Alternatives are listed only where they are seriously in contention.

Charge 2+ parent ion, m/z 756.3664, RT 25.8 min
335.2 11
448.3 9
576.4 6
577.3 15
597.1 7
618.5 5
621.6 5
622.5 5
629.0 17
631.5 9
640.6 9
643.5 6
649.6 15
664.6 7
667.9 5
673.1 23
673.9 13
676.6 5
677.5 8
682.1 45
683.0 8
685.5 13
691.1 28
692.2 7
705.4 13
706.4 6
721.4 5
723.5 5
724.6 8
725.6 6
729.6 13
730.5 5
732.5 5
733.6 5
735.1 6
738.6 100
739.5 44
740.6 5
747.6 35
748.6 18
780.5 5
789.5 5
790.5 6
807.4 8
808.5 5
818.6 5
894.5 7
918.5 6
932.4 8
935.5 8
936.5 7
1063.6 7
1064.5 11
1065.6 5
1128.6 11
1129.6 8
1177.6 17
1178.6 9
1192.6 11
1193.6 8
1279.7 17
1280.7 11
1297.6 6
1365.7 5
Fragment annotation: 335.2 = y3+; 448.3 = y4+; 576.4 = y5+; 723.5 = y6+; 780.5 = y7+; 894.5 = y8+; 1128.6 = y10+; 629.0 = y11++; 685.5 = y12++; 732.5 = b7+; 789.5 = b8+; 1064.5 = b10+; 1177.6 = b11+; 1365.7 = b13+; 705.4 = y6-H2O+; 918.5 = b9-H2O+; 747.6 = parent-H2O++; 1065.6 = b10+ isotope; 1129.6 = y10+ isotope; 1178.6 = b11+ isotope
Rank 1: AAIQSM(ox)NGFQIGMK
Confidence: 0.99
Modified residues: oxidation on M6
Error: -5.9 ppm
Share of listed intensity explained: 27%
Backbone bonds with an ion: 10 of 13
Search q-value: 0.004
Species: Homo sapiens
Measured neutral mass: 1510.718 Da

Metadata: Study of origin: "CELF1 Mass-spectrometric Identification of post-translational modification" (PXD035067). Sample organism: Homo sapiens. The sample: strain: MCF-10A; material: cells, GFP-CELF1 immunoprecipitate gel band; genotype: overexpression of GFP-tagged wild-type CELF1; extract: trypsin digest. Enzyme: trypsin. MS instrument: Orbitrap Fusion Lumos | fragmentation: CID. Expect fragment mass errors of up to 0.5 m/z.